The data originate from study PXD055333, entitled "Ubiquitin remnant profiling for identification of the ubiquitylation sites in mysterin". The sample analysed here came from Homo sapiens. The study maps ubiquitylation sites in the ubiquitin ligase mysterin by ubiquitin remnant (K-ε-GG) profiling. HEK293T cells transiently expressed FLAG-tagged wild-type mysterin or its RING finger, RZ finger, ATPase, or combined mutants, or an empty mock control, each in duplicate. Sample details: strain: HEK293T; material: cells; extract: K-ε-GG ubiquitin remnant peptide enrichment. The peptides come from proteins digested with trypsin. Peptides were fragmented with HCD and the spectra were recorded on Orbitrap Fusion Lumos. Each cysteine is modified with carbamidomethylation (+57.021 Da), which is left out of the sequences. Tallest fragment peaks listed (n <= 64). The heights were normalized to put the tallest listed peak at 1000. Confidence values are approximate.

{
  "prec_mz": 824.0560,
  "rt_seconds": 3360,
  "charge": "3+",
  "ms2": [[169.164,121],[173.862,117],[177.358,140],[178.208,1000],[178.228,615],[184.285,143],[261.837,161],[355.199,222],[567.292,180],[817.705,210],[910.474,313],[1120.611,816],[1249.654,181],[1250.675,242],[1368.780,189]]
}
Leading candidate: EGTICTESSQQEPITK(gg)SGFTR - 60%; none of these - 40%
Measured neutral mass: 2469.146 Da
Ion assignments:
ion	m/z
y5+	567.292
y7+	910.474
y9+	1120.611
y10+	1249.654